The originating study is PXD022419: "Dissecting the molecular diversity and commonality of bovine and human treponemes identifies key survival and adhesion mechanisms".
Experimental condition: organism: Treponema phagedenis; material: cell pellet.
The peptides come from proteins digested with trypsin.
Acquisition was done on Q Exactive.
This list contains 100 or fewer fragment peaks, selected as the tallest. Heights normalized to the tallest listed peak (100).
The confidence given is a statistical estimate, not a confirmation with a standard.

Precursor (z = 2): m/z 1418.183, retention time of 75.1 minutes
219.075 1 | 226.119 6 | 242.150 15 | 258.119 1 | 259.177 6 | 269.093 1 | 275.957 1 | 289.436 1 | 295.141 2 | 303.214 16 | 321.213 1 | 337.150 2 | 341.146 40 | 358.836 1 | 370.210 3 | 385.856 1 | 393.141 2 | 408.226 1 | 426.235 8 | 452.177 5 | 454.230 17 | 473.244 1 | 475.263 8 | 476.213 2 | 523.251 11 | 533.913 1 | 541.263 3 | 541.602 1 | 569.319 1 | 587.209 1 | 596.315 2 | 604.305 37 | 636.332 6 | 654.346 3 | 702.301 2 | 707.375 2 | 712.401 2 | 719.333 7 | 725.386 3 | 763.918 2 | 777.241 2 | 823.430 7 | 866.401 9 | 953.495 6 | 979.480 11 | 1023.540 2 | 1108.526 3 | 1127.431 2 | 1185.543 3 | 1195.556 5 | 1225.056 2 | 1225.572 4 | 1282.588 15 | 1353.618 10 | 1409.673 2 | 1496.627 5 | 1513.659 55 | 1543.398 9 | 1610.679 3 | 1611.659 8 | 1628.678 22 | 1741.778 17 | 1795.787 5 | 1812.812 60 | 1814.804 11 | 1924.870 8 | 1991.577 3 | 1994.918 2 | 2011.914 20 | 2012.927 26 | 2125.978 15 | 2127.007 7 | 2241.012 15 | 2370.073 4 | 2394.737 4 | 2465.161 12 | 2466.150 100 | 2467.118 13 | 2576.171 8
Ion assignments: y2 +RK = 303.214, y4 +GD = 475.263, y5 +E = 604.305, y6 +D = 719.333, y7 +F = 866.401, y8 +L = 979.480, y9 +E = 1108.526, y10 +S = 1195.556, y11 +S = 1282.588, y12 +A = 1353.618, y13 +C(+57.02) = 1513.659, y14 +D = 1628.678, y15 +L = 1741.778, y16 +A = 1812.812, y18 +SI = 2012.927, y19 +I = 2125.978, y20 +D = 2241.012, y23 +PGA = 2466.150, b3 +AGL = 242.150, b4 +Q = 370.210, b9 = 823.430, b11 +SI = 1023.540, y6-NH3 = 702.301, y13-NH3 = 1496.627, y14-H2O = 1610.679, y14-NH3 = 1611.659, y16-NH3 = 1795.787, y18-H2O = 1994.918, y23-NH3++ = 1225.056, y24-H2O = 2576.171, precursor-NH3++ = 1409.673, int QP = 226.119, int PGAD = 341.146, int PGADI = 454.230, int PGADIS = 541.263
First choice: AGLQPGADISIALDC(+57.02)ASSELFDEGDRK
Match confidence: 0.99
Could also be: none close
Monoisotopic mass: 2834.3393 Da
Intensity explained: 76%
Cleavages seen: 19 of 26
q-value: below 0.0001
From protein: Enolase (eno, A0AAE6M6D2)
Neutral mass: 2834.351 Da
Order not fixed by the main ion series: A1-L3, P5-A7, S10-I11, G24-D25, R26-K27